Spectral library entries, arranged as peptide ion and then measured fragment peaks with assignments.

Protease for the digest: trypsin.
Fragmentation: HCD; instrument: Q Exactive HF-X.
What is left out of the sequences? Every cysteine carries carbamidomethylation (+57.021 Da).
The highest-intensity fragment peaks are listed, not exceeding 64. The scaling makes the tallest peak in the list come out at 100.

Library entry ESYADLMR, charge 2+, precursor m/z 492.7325
102.0567	8 [a1]
104.0546	11 [imm. M]
110.0729	5
120.0826	25
126.0567	5
129.1041	34
130.0882	20
136.0776	100 [imm. Y]
143.1199	6
147.1149	35
160.0815	6
166.0884	8
169.1358	10
171.0789	10
175.1214	19 [y1]
187.1467	6
189.0897	9 [a2]
189.1257	6
197.1310	13
199.0755	10 [b2-18]
199.1103	35
205.1029	6
207.1156	7
215.1419	26
217.1397	14
223.1105	6
227.1057	20
232.1438	5
233.0984	5
233.1680	12
243.1368	14
260.2000	7
274.1909	46
284.1290	8
306.1634	13 [y2]
316.1328	6
343.2382	32
344.1301	7
357.2546	27
362.1393	10 [b3-18]
414.2769	12
419.2492	28 [y3]
442.2145	6
484.3073	10
513.3472	13
534.2775	46 [y4]
569.2557	7
587.3192	10
605.3157	49 [y5]
612.4208	6
615.3937	6
641.3190	10
682.3395	7
711.4500	10
724.3307	10
741.4626	11
742.4596	14
756.4504	10
757.4536	33
768.3805	19 [y6]
856.5395	17
870.5058	6
886.4974	21
1018.5798	5
Confidence in the match: 0.99

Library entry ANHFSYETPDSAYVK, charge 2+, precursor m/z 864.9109
110.0730	25 [imm. H]
129.1039	23 [y1-18]
133.0449	15
136.0774	19 [imm. Y]
147.1145	24 [y1]
175.1216	11
230.0792	20
232.1140	20
246.1842	15 [y2]
260.1101	15
261.1590	24
280.1149	51
285.1377	11
297.1597	38
300.9360	12
305.1375	17 [b3-18]
308.1102	70
315.1707	30
323.1507	55 [b3]
331.1472	12
343.1653	23
390.1134	10
393.2008	21
421.1960	25
424.2257	19
442.2280	15 [a4]
470.2202	20 [b4]
475.2017	17
490.2276	23
495.2599	12
503.1985	10
554.3244	15
557.2512	15 [b5]
567.3204	15 [y5]
574.2774	22
602.2655	11
619.2789	18
694.3435	17
772.3693	29 [y13^2]
775.3687	17
779.4058	23 [y7]
800.4388	12
801.4111	12
846.4329	14
847.3922	20
855.9059	12 [precursor-18^2]
856.3972	25 [precursor-17^2]
880.4517	13 [y8]
938.4691	100
979.4254	19
1009.5007	15 [y9]
1039.5264	26
1040.5139	18
1093.4839	18
1126.5509	81
1172.5605	10 [y10]
1222.5237	12
1225.6235	24
1245.5514	19
1259.5970	37 [y11]
1309.5507	40
1385.6576	25
1406.6667	23 [y12]
1422.6285	13
Confidence in the match: 0.99

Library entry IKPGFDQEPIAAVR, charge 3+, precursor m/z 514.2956
102.0567	8 [imm. E]
110.0730	22
120.0826	13 [imm. F]
129.1041	100
130.0883	7
131.1198	7
136.0774	17
141.1041	14
143.1199	16
147.1147	16
155.0834	8
157.0991	6
157.1356	19
169.0993	19
173.1310	9
175.1213	18 [y1]
183.1517	18
185.0948	6
185.1309	12
199.1831	9
207.1155	11
211.1463	6
214.1576	9
215.1417	8
235.1114	6
242.1538	12 [internal-AAV]
242.1899	13 [b2]
276.1702	6
282.1857	6 [internal-PIA]
288.2062	8
313.7070	22 [y6^2]
345.2290	9 [y3]
385.0935	7
401.2214	39
416.2670	49 [y4]
417.1817	18 [internal-PGFD]
421.7402	84
457.7654	7
480.2516	5
526.2556	6
529.3526	17 [y5]
545.2396	6 [internal-PGFDQ]
561.2941	5
626.4069	69 [y6]
650.3495	11 [y12^2]
664.3745	13
674.2851	10 [internal-PGFDQE]
674.3855	16
678.3412	5
715.4369	12
716.4081	7
721.8559	12
745.4184	16
746.4096	11
755.4500	5 [y7]
771.3383	6
784.3528	7
785.4315	7
786.4520	23
787.4734	5
801.4356	11
810.3170	7
842.4719	20
915.4678	7 [b8]
Confidence in the match: 0.99

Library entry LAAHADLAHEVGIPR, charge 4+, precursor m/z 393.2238
102.0569	4 [imm. E]
110.0731	42 [imm. H]
115.0884	4
117.1041	5
120.0826	84
129.1041	17
130.0882	6
136.0774	3
147.1149	17
157.1358	25 [a2]
175.1216	6 [y1]
181.1110	3
185.1310	9 [b2]
209.1065	8
211.1108	3
219.1522	92
228.1369	8
240.1374	6
244.2166	9
245.0801	3
247.1475	23
255.1487	8 [y2-17]
258.1482	30
262.1407	5
263.1068	8
267.1529	5
272.1755	12 [y2]
276.1592	46
280.1444	7 [internal-AAH]
295.1488	4
323.1607	5
335.2231	3
343.1658	4
387.6859	7
391.1876	21
404.2328	10 [y7^2]
409.2130	6
410.1734	8
423.2030	3 [internal-HEVG]
438.9077	20 [y12^3]
442.2833	20 [y4]
458.7239	7
460.3188	3
462.5876	6 [y13^3]
486.2669	10 [y14^3]
508.2540	7
520.2501	3
522.2998	21
538.2581	100
541.3531	21 [y5]
553.8074	4 [y10^2]
559.3890	16
579.2947	5 [b6]
580.3094	3
589.3279	12 [y11^2]
650.3365	7
657.8544	4 [y12^2]
668.4123	3
670.4009	21 [y6]
671.3909	7
685.3287	79
687.4507	7
706.4243	3
807.4608	4 [y7]
Confidence in the match: 0.99

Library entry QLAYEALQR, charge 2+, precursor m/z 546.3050
101.0727	17 [a1]
104.0547	4
110.0729	4
112.0887	4 [imm. R-17]
120.0824	4
129.0678	5
129.1042	12
130.0877	4
136.0776	56 [imm. Y]
141.0675	3
143.1198	19
147.1149	7
158.0941	8 [y1-17]
159.0781	3
169.1354	4
175.1212	35 [y1]
187.0746	7
196.1471	31
197.1310	23
198.1264	4
201.1262	6
203.1236	4
204.1001	4
207.1155	11 [internal-AY-28]
214.1577	31 [a2]
215.1159	4
224.1425	20 [b2-18]
225.1253	5 [b2-17]
232.1433	4
235.1102	5 [internal-AY]
240.1374	4
242.1534	13 [b2]
265.1214	4 [internal-YE-28]
285.1603	6
286.1531	6 [y2-17]
293.1167	8 [internal-YE]
295.1805	9 [b3-18]
296.1645	5 [b3-17]
300.9273	4
303.1822	8 [y2]
313.1921	7 [b3]
315.1340	9
325.1668	4
326.1497	6
343.1764	10
360.2010	4
364.1548	5 [internal-AYE]
372.1558	4
416.2680	10 [y3]
431.2414	100
434.2264	5
459.2299	3 [b4-17]
487.3050	38 [y4]
528.2539	7
529.2411	23
537.2977	51 [precursor-18^2]
598.3408	5 [y5-18]
616.3493	41 [y5]
709.3577	7
779.4143	35 [y6]
808.4249	5
850.4523	69 [y7]
922.4763	4
963.5372	4 [y8]
Confidence in the match: 0.99